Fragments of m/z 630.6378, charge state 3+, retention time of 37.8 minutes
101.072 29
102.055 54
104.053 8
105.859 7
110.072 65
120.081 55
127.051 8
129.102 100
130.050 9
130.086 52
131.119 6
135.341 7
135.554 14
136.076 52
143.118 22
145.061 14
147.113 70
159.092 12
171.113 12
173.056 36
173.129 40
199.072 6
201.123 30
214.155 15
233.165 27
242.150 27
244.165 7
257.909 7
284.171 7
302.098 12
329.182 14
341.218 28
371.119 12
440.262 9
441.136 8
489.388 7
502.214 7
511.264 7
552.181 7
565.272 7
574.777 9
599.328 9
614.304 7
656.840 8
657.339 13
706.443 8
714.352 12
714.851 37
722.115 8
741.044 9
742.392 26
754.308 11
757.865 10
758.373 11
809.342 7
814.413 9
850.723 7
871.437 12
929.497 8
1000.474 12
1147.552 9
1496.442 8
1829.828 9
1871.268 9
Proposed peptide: DGESLQLFEEGSRSAHK, high
Modified residues: none | Monoisotopic mass: 1888.8915 Da | Backbone bonds with an ion: 9 of 16 | Protein match: Phenylalanine--tRNA ligase, mitochondrial (Fars2, Q99M01) | Residues: 211-227 | Organism: Mus musculus
Peak assignments: imm Q (101.072), imm E (102.055), imm H (110.072), imm F (120.081), y1-H2O (129.102), y1-NH3 (130.086), a2 (145.061), y1 (147.113), b2 (173.056), y2 (284.171), b3 (302.098), internal SLQ (329.182), b4-H2O (371.119), b5 (502.214), y10-H2O^2 (565.272), y7 (742.392), y8 (871.437), y9 (1000.474), y10 (1147.552)

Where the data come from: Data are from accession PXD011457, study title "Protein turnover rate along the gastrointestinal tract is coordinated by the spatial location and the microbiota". The sample was taken from Mus musculus. Sample details: fraction: SAX fraction pH 3. Proteolytic enzyme: trypsin. Fragmented using HCD.